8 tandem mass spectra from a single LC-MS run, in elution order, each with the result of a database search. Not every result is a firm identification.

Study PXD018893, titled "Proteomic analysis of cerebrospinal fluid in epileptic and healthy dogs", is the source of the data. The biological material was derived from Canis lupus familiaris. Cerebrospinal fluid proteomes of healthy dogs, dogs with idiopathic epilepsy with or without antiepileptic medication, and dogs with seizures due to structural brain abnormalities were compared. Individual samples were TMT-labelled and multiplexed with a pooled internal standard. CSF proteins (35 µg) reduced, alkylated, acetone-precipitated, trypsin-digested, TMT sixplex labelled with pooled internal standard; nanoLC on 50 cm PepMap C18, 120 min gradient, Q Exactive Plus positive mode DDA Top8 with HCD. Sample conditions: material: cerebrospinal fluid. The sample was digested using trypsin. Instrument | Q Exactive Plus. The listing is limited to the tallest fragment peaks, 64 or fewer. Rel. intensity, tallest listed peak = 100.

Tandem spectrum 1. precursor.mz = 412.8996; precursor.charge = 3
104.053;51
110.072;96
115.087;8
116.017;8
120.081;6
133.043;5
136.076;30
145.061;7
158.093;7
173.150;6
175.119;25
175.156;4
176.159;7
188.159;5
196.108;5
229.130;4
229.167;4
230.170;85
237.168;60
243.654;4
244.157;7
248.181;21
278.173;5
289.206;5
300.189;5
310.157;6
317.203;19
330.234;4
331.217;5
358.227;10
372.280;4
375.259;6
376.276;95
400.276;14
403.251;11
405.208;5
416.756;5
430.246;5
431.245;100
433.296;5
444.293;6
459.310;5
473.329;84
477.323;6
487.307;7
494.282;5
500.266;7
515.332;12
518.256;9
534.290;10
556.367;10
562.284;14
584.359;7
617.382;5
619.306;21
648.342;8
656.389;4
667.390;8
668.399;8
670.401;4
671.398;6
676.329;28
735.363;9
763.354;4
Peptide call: [TMT6plex]-SNMGGSPK[TMT6plex] via the M+1 peak
P(correct): 0.99
Cleavages seen: 7 of 7
Precursor neutral mass: 1235.677 Da (M+1 peak)
What each peak is:
104.053;51 <immonium M>
110.072;96 <?>
115.087;8 <?>
116.017;8 <?>
120.081;6 <?>
133.043;5 <?>
136.076;30 <?>
145.061;7 <internal GS>
158.093;7 <?>
173.150;6 <?>
175.119;25 <?>
175.156;4 <?>
176.159;7 <?>
188.159;5 <?>
196.108;5 <?>
229.130;4 <?>
229.167;4 <?>
230.170;85 <cleaved tag>
237.168;60 <y_2^2>
243.654;4 <?>
244.157;7 <?>
248.181;21 <?>
278.173;5 <?>
289.206;5 <a_1>
300.189;5 <y_4-H2O^2>
310.157;6 <?>
317.203;19 <b_1>
330.234;4 <?>
331.217;5 <?>
358.227;10 <?>
372.280;4 <?>
375.259;6 <?>
376.276;95 <y_1>
400.276;14 <?>
403.251;11 <a_2>
405.208;5 <?>
416.756;5 <?>
430.246;5 <?>
431.245;100 <b_2>
433.296;5 <?>
444.293;6 <?>
459.310;5 <?>
473.329;84 <y_2>
477.323;6 <?>
487.307;7 <?>
494.282;5 <?>
500.266;7 <?>
515.332;12 <?>
518.256;9 <?>
534.290;10 <a_3>
556.367;10 <?>
562.284;14 <b_3>
584.359;7 <?>
617.382;5 <y_4>
619.306;21 <b_4>
648.342;8 <?>
656.389;4 <y_5-H2O>
667.390;8 <?>
668.399;8 <?>
670.401;4 <?>
671.398;6 <?>
676.329;28 <b_5>
735.363;9 <a_6>
763.354;4 <b_6>

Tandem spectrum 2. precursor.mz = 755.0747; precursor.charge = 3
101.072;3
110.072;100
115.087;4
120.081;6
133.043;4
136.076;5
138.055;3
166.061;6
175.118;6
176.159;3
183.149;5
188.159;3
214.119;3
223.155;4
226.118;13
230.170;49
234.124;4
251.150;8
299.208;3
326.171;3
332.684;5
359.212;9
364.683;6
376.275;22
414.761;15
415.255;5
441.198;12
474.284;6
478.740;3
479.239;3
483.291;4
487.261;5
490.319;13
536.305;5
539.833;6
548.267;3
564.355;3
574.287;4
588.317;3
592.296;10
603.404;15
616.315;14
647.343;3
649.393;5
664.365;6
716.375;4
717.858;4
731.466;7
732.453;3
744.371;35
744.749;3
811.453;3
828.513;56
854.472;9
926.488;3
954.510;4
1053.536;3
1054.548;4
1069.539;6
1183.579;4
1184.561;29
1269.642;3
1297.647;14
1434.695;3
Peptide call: [TMT6plex]-EQEQPIN[Deamidated]DLHPQLNK[TMT6plex] via the M+1 peak
P(correct): 0.90
Cleavages seen: 12 of 14
Precursor neutral mass: 2262.202 Da (M+1 peak)
What each peak is:
101.072;3 <immonium Q>
110.072;100 <immonium H>
115.087;4 <?>
120.081;6 <?>
133.043;4 <?>
136.076;5 <?>
138.055;3 <?>
166.061;6 <?>
175.118;6 <?>
176.159;3 <?>
183.149;5 <?>
188.159;3 <?>
214.119;3 <?>
223.155;4 <internal LH-CO>
226.118;13 <internal QP>
230.170;49 <cleaved tag>
234.124;4 <?>
251.150;8 <internal LH>
299.208;3 <?>
326.171;3 <internal PIN[Deamidated]>
332.684;5 <?>
359.212;9 <b_1>
364.683;6 <?>
376.275;22 <y_1>
414.761;15 <y_5^2>
415.255;5 <?>
441.198;12 <internal PIN[Deamidated]D>
474.284;6 <?>
478.740;3 <?>
479.239;3 <?>
483.291;4 <y_6^2>
487.261;5 <?>
490.319;13 <y_2>
536.305;5 <?>
539.833;6 <y_7^2>
548.267;3 <?>
564.355;3 <?>
574.287;4 <?>
588.317;3 <a_3>
592.296;10 <?>
603.404;15 <y_3>
616.315;14 <b_3>
647.343;3 <?>
649.393;5 <?>
664.365;6 <?>
716.375;4 <a_4>
717.858;4 <b_10^2>
731.466;7 <y_4>
732.453;3 <?>
744.371;35 <b_4>
744.749;3 <?>
811.453;3 <?>
828.513;56 <y_5>
854.472;9 <?>
926.488;3 <?>
954.510;4 <b_6>
1053.536;3 <?>
1054.548;4 <?>
1069.539;6 <b_7>
1183.579;4 <?>
1184.561;29 <b_8>
1269.642;3 <?>
1297.647;14 <b_9>
1434.695;3 <b_10>

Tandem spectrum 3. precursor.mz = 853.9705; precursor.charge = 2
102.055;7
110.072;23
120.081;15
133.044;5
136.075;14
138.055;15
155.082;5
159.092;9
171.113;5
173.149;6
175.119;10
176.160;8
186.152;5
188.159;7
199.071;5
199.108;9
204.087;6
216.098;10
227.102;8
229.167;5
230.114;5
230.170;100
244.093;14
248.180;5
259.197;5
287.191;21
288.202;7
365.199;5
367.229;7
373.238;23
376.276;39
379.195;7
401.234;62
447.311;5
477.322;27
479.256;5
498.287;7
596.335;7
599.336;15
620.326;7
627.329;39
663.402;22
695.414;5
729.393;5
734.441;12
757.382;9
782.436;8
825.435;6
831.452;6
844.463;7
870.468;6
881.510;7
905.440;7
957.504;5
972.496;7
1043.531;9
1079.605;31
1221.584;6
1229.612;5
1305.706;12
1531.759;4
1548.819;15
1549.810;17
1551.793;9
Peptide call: [TMT6plex]-GNPEPTFAWTK[TMT6plex] via the M+1 peak
P(correct): 0.99
Cleavages seen: 9 of 10
Precursor neutral mass: 1705.926 Da (M+1 peak)
What each peak is:
102.055;7 <immonium E>
110.072;23 <?>
120.081;15 <immonium F>
133.044;5 <?>
136.075;14 <?>
138.055;15 <?>
155.082;5 <?>
159.092;9 <immonium W>
171.113;5 <internal PT-CO>
173.149;6 <?>
175.119;10 <?>
176.160;8 <?>
186.152;5 <?>
188.159;7 <?>
199.071;5 <?>
199.108;9 <internal PT>
204.087;6 <?>
216.098;10 <?>
227.102;8 <internal PE>
229.167;5 <?>
230.114;5 <?>
230.170;100 <cleaved tag>
244.093;14 <?>
248.180;5 <?>
259.197;5 <a_1>
287.191;21 <b_1>
288.202;7 <?>
365.199;5 <?>
367.229;7 <?>
373.238;23 <a_2>
376.276;39 <y_1>
379.195;7 <?>
401.234;62 <b_2>
447.311;5 <?>
477.322;27 <y_2>
479.256;5 <?>
498.287;7 <b_3>
596.335;7 <?>
599.336;15 <a_4>
620.326;7 <?>
627.329;39 <b_4>
663.402;22 <y_3>
695.414;5 <?>
729.393;5 <?>
734.441;12 <y_4>
757.382;9 <?>
782.436;8 <?>
825.435;6 <b_6>
831.452;6 <?>
844.463;7 <parent-H2O^2>
870.468;6 <?>
881.510;7 <y_5>
905.440;7 <?>
957.504;5 <?>
972.496;7 <b_7>
1043.531;9 <b_8>
1079.605;31 <y_7>
1221.584;6 <?>
1229.612;5 <b_9>
1305.706;12 <y_9>
1531.759;4 <?>
1548.819;15 <?>
1549.810;17 <?>
1551.793;9 <?>

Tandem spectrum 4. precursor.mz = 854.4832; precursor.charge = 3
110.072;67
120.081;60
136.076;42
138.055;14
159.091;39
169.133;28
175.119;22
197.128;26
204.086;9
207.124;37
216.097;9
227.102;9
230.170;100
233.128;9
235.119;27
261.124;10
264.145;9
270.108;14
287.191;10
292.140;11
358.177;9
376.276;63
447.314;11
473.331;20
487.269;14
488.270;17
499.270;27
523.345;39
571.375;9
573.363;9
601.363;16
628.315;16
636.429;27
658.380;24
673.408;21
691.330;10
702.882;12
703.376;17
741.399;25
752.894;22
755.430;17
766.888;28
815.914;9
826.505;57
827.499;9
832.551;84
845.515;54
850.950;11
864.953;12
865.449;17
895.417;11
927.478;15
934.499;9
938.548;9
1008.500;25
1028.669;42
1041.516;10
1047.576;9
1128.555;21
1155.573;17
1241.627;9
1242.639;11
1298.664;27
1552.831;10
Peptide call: [TMT6plex]-GPDELWNSLGPHPVPVIFK[TMT6plex] via the M+1 peak
P(correct): 0.99
Cleavages seen: 14 of 18
Precursor neutral mass: 2560.428 Da (M+1 peak)
What each peak is:
110.072;67 <immonium H>
120.081;60 <immonium F>
136.076;42 <?>
138.055;14 <?>
159.091;39 <immonium W>
169.133;28 <internal PV-CO>
175.119;22 <?>
197.128;26 <internal PV>
204.086;9 <?>
207.124;37 <internal PH-CO>
216.097;9 <?>
227.102;9 <?>
230.170;100 <cleaved tag>
233.128;9 <?>
235.119;27 <internal PH>
261.124;10 <?>
264.145;9 <?>
270.108;14 <?>
287.191;10 <b_1>
292.140;11 <internal GPH>
358.177;9 <?>
376.276;63 <y_1>
447.314;11 <?>
473.331;20 <?>
487.269;14 <?>
488.270;17 <?>
499.270;27 <b_3>
523.345;39 <y_2>
571.375;9 <?>
573.363;9 <?>
601.363;16 <?>
628.315;16 <b_4>
636.429;27 <y_3>
658.380;24 <?>
673.408;21 <?>
691.330;10 <?>
702.882;12 <?>
703.376;17 <?>
741.399;25 <b_5>
752.894;22 <?>
755.430;17 <?>
766.888;28 <b_12^2>
815.914;9 <?>
826.505;57 <?>
827.499;9 <?>
832.551;84 <y_5>
845.515;54 <?>
850.950;11 <?>
864.953;12 <b_14^2>
865.449;17 <b_14^2 13C>
895.417;11 <?>
927.478;15 <b_6>
934.499;9 <?>
938.548;9 <?>
1008.500;25 <?>
1028.669;42 <y_7>
1041.516;10 <b_7>
1047.576;9 <?>
1128.555;21 <b_8>
1155.573;17 <?>
1241.627;9 <b_9>
1242.639;11 <b_9 13C>
1298.664;27 <b_10>
1552.831;10 <?>

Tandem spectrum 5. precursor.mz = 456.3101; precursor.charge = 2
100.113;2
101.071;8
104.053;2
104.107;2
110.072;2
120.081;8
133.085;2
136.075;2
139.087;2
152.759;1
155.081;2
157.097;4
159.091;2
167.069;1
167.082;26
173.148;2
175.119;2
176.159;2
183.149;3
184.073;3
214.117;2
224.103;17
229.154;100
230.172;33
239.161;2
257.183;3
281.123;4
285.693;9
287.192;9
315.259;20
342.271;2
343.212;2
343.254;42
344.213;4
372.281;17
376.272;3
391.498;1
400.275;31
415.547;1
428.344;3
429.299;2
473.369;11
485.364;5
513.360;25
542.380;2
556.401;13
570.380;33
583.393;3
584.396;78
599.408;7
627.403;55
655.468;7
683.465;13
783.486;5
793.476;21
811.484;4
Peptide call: [TMT6plex]-AVLAVPL
P(correct): 0.75
Precursor neutral mass: 910.606 Da
What each peak is:
100.113;2 <?>
101.071;8 <?>
104.053;2 <?>
104.107;2 <?>
110.072;2 <?>
120.081;8 <?>
133.085;2 <?>
136.075;2 <?>
139.087;2 <?>
152.759;1 <?>
155.081;2 <?>
157.097;4 <?>
159.091;2 <?>
167.069;1 <?>
167.082;26 <?>
173.148;2 <?>
175.119;2 <?>
176.159;2 <?>
183.149;3 <?>
184.073;3 <?>
214.117;2 <?>
224.103;17 <?>
229.154;100 <y_2>
230.172;33 <cleaved tag>
239.161;2 <?>
257.183;3 <?>
281.123;4 <?>
285.693;9 <?>
287.192;9 <?>
315.259;20 <?>
342.271;2 <?>
343.212;2 <?>
343.254;42 <?>
344.213;4 <?>
372.281;17 <a_2>
376.272;3 <?>
391.498;1 <?>
400.275;31 <b_2>
415.547;1 <?>
428.344;3 <?>
429.299;2 <?>
473.369;11 <?>
485.364;5 <a_3>
513.360;25 <b_3>
542.380;2 <?>
556.401;13 <a_4>
570.380;33 <?>
583.393;3 <?>
584.396;78 <b_4>
599.408;7 <?>
627.403;55 <?>
655.468;7 <a_5>
683.465;13 <b_5>
783.486;5 <?>
793.476;21 <?>
811.484;4 <?>

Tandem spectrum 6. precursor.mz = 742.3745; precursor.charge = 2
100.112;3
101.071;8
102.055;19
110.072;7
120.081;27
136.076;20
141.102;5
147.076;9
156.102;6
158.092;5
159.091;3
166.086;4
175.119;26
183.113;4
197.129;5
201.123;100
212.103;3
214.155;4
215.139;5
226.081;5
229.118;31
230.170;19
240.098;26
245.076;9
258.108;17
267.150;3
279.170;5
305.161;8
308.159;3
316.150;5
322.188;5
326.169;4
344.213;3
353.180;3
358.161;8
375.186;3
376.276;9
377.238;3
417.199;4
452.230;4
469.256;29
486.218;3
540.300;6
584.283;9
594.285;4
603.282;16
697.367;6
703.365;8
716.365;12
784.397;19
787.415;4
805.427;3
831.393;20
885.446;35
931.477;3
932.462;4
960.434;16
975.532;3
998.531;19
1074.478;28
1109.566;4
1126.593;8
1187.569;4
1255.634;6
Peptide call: DIEQLTSLDFFR
P(correct): 0.99
Cleavages seen: 10 of 11
Precursor neutral mass: 1482.734 Da
What each peak is:
100.112;3 <?>
101.071;8 <immonium Q>
102.055;19 <immonium E>
110.072;7 <?>
120.081;27 <immonium F>
136.076;20 <?>
141.102;5 <?>
147.076;9 <?>
156.102;6 <?>
158.092;5 <y_1-NH3>
159.091;3 <?>
166.086;4 <?>
175.119;26 <y_1>
183.113;4 <?>
197.129;5 <internal LT-H2O>
201.123;100 <a_2>
212.103;3 <?>
214.155;4 <?>
215.139;5 <internal LT>
226.081;5 <?>
229.118;31 <b_2>
230.170;19 <?>
240.098;26 <internal EQ-H2O>
245.076;9 <?>
258.108;17 <internal EQ>
267.150;3 <?>
279.170;5 <?>
305.161;8 <y_2-NH3>
308.159;3 <?>
316.150;5 <internal SLD>
322.188;5 <y_2>
326.169;4 <?>
344.213;3 <?>
353.180;3 <?>
358.161;8 <b_3>
375.186;3 <?>
376.276;9 <?>
377.238;3 <?>
417.199;4 <internal TSLD>
452.230;4 <y_3-NH3>
469.256;29 <y_3>
486.218;3 <b_4>
540.300;6 <?>
584.283;9 <y_4>
594.285;4 <?>
603.282;16 <?>
697.367;6 <y_5>
703.365;8 <?>
716.365;12 <?>
784.397;19 <y_6>
787.415;4 <?>
805.427;3 <?>
831.393;20 <?>
885.446;35 <y_7>
931.477;3 <?>
932.462;4 <?>
960.434;16 <?>
975.532;3 <?>
998.531;19 <y_8>
1074.478;28 <?>
1109.566;4 <y_9-NH3>
1126.593;8 <y_9>
1187.569;4 <?>
1255.634;6 <y_10>

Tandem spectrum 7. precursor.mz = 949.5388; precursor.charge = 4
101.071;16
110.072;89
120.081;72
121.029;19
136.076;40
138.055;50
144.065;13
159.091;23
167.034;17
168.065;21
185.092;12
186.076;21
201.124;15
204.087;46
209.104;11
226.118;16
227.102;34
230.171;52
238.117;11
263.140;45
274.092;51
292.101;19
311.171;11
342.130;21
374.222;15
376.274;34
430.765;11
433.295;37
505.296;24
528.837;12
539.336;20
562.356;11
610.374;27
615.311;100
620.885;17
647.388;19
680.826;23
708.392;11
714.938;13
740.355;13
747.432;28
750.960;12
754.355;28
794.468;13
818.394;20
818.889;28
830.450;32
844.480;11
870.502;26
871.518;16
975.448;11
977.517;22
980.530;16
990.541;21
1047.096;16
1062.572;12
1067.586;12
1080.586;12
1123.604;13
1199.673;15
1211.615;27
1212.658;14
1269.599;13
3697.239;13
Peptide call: [TMT6plex]-K[TMT6plex]VADALTTAVAHLDDLPSALSALSDLHAYK[TMT6plex] via the M+1 peak
P(correct): 0.90
Cleavages seen: 9 of 29
Precursor neutral mass: 3794.126 Da (M+1 peak)
What each peak is:
101.071;16 <?>
110.072;89 <immonium H>
120.081;72 <?>
121.029;19 <?>
136.076;40 <immonium Y>
138.055;50 <?>
144.065;13 <?>
159.091;23 <?>
167.034;17 <?>
168.065;21 <?>
185.092;12 <?>
186.076;21 <?>
201.124;15 <?>
204.087;46 <?>
209.104;11 <?>
226.118;16 <?>
227.102;34 <?>
230.171;52 <cleaved tag>
238.117;11 <?>
263.140;45 <?>
274.092;51 <?>
292.101;19 <?>
311.171;11 <?>
342.130;21 <?>
374.222;15 <y_4^2>
376.274;34 <y_1>
430.765;11 <y_5^2>
433.295;37 <?>
505.296;24 <?>
528.837;12 <b_6^2>
539.336;20 <y_2>
562.356;11 <?>
610.374;27 <y_3>
615.311;100 <?>
620.885;17 <b_8-H2O^2>
647.388;19 <?>
680.826;23 <?>
708.392;11 <?>
714.938;13 <b_10^2>
740.355;13 <?>
747.432;28 <y_4>
750.960;12 <?>
754.355;28 <?>
794.468;13 <?>
818.394;20 <?>
818.889;28 <?>
830.450;32 <?>
844.480;11 <?>
870.502;26 <?>
871.518;16 <?>
975.448;11 <?>
977.517;22 <?>
980.530;16 <?>
990.541;21 <?>
1047.096;16 <b_16^2>
1062.572;12 <y_7>
1067.586;12 <?>
1080.586;12 <?>
1123.604;13 <?>
1199.673;15 <?>
1211.615;27 <?>
1212.658;14 <?>
1269.599;13 <?>
3697.239;13 <?>

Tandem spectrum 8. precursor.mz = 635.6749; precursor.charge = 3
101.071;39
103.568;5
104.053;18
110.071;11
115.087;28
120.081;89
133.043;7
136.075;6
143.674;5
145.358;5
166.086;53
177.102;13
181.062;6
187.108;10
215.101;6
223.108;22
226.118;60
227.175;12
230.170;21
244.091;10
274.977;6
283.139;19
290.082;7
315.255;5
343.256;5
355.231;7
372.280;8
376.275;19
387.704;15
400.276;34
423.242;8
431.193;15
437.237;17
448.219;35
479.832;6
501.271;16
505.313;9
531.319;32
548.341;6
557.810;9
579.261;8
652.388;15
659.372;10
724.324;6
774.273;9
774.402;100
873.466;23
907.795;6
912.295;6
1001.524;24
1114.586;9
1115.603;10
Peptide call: [TMT6plex]-GIMQDVQLLVMPQGF
P(correct): 0.99
Cleavages seen: 10 of 14
Precursor neutral mass: 1904.003 Da
Specificity: one end was not made by the enzyme
What each peak is:
101.071;39 <immonium Q>
103.568;5 <?>
104.053;18 <immonium M>
110.071;11 <?>
115.087;28 <?>
120.081;89 <immonium F>
133.043;7 <?>
136.075;6 <?>
143.674;5 <?>
145.358;5 <?>
166.086;53 <y_1>
177.102;13 <?>
181.062;6 <?>
187.108;10 <internal DV-CO>
215.101;6 <internal DV>
223.108;22 <y_2>
226.118;60 <internal PQ>
227.175;12 <internal LL>
230.170;21 <cleaved tag>
244.091;10 <internal QD>
274.977;6 <?>
283.139;19 <internal PQG>
290.082;7 <?>
315.255;5 <?>
343.256;5 <?>
355.231;7 <internal QLL>
372.280;8 <a_2>
376.275;19 <?>
387.704;15 <?>
400.276;34 <b_2>
423.242;8 <?>
431.193;15 <y_4-NH3>
437.237;17 <?>
448.219;35 <y_4>
479.832;6 <?>
501.271;16 <?>
505.313;9 <?>
531.319;32 <b_3>
548.341;6 <?>
557.810;9 <?>
579.261;8 <y_5>
652.388;15 <?>
659.372;10 <b_4>
724.324;6 <?>
774.273;9 <?>
774.402;100 <b_5>
873.466;23 <b_6>
907.795;6 <?>
912.295;6 <?>
1001.524;24 <b_7>
1114.586;9 <y_10-NH3>
1115.603;10 <?>